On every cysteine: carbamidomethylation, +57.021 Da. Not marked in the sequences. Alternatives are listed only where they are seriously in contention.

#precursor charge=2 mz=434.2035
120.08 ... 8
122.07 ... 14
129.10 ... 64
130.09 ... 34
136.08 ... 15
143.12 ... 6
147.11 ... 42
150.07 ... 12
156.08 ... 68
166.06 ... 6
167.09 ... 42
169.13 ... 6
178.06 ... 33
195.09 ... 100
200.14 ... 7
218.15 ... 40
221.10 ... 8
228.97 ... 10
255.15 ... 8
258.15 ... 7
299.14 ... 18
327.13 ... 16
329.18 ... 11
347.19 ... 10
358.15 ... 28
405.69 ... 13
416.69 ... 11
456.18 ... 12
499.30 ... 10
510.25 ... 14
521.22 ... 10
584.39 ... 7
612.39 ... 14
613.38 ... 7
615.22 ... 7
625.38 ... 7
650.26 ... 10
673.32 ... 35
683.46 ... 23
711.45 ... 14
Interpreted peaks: {"195.09": "b2", "129.10": "y1-H2O", "147.11": "y1", "167.09": "a2", "218.15": "y2", "673.32": "y5", "130.09": "y1-NH3", "358.15": "b3", "299.14": "YY-CO internal", "327.13": "YY internal", "136.08": "imm. Y", "510.25": "y4", "405.69": "y6 2+", "456.18": "YYE internal", "329.18": "y3-H2O", "521.22": "b4", "650.26": "b5", "347.19": "y3", "200.14": "y2-H2O"}
Peptide call: GHYYEAK, 99%
Modified residues: none
Molecular formula: C40H54N10O12
Explained intensity: 65%
Bonds covered: 6 of 6
Observed mass: 866.392 Da
Residues the ladder does not order: none

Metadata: Digested with trypsin. How were the spectra acquired? On Orbitrap Exploris 480, using HCD.